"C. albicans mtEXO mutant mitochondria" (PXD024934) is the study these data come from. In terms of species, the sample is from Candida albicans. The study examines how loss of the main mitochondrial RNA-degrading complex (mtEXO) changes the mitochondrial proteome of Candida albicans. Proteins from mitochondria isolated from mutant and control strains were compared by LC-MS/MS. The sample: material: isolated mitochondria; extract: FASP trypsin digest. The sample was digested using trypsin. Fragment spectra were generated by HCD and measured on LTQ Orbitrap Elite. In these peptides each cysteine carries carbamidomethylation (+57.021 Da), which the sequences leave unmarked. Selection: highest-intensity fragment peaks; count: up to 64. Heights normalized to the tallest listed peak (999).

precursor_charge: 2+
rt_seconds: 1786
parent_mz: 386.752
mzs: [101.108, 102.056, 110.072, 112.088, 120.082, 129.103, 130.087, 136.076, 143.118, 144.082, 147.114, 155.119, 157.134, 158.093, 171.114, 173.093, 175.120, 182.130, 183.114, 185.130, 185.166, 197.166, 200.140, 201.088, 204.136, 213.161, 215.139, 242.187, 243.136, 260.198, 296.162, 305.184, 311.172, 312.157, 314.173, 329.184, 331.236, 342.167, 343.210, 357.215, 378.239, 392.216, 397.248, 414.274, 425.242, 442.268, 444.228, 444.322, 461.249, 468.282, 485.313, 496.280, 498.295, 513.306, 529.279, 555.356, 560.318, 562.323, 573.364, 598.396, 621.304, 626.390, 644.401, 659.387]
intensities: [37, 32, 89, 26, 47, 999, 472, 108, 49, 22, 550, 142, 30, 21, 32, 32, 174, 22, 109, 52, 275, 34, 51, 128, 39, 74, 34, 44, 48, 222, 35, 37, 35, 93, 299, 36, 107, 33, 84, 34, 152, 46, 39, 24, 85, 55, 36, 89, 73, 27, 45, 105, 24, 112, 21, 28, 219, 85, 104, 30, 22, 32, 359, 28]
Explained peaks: 147.114 = y1 | 260.198 = y2 | 331.236 = y3 | 444.322 = y4 | 573.364 = y5 | 644.401 = y6 | 200.140 = b2 | 329.184 = b3 | 442.268 = b4 | 513.306 = b5 | 626.390 = b6 | 129.103 = y1-H2O | 130.087 = y1-NH3 | 242.187 = y2-H2O | 555.356 = y5-H2O | 182.130 = b2-H2O | 183.114 = b2-NH3 | 311.172 = b3-H2O | 312.157 = b3-NH3 | 425.242 = b4-NH3 | 496.280 = b5-NH3 | 305.184 = b6-NH3^2 | 101.108 = a1 | 414.274 = a4 | 485.313 = a5 | 598.396 = a6 | 378.239 = prec-NH3^2 | 157.134 = int LA-CO | 173.093 = int AE-CO | 185.130 = int LA | 201.088 = int AE | 215.139 = int EL-CO | 243.136 = int EL | 296.162 = int AEL-H2O | 314.173 = int AEL | 102.056 = immonium E
Sequence: KAELALK (confidence 99%)
Calculated mass: 771.4854 Da
Bonds covered: 6 of 6
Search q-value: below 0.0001
Order taken from the database: none